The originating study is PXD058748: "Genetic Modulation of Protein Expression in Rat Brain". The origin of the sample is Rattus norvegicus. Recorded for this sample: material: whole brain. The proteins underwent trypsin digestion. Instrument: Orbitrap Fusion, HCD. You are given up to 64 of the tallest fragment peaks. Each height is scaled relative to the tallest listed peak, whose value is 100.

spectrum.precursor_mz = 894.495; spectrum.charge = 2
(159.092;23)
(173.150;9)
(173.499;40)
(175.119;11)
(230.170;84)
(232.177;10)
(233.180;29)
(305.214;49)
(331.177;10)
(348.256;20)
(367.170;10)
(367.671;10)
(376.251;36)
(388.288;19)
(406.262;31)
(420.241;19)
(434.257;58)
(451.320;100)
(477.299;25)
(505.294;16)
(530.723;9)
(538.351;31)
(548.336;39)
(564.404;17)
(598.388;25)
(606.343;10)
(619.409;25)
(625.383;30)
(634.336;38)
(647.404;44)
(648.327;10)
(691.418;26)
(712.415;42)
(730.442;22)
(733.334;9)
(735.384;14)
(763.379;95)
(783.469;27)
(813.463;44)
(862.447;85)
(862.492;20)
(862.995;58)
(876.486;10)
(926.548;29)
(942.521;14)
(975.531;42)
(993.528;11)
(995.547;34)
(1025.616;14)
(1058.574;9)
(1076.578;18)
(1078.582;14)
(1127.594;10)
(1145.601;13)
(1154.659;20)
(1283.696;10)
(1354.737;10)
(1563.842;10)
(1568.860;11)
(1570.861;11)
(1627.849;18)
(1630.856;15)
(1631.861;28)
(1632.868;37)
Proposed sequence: [TMTpro]-EAEEVITSSSK[TMTpro] (prob. 0.99)
Molecular formula: C64[13C]14H132N14[15N]4O28
Calculated mass: 1786.9810 Da
Bonds covered: 10 of 10
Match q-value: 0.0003
Precursor neutral mass: 1786.975 Da
Order not fixed by the main ion series: none
Annotated peaks: 451.320 (y1); 538.351 (y2); 625.383 (y3); 712.415 (y4); 813.463 (y5); 926.548 (y6); 1025.616 (y7); 1154.659 (y8); 1283.696 (y9); 1354.737 (y10); 434.257 (b1); 505.294 (b2); 634.336 (b3); 763.379 (b4); 862.447 (b5); 975.531 (b6); 1076.578 (b7); 1058.574 (b7-H2O); 1145.601 (b8-H2O); 406.262 (a1); 477.299 (a2); 606.343 (a3); 735.384 (a4); 305.214 (intact tag)
Likely co-fragmented peptide: [TMTpro]-ATAVM[Oxidation]PDGQFK[TMTpro], charge 2, m/z 894.99; its peaks: 548.336 (b3); 598.388 (y2); 647.404 (b4); 783.469 (y4); 995.547 (y6)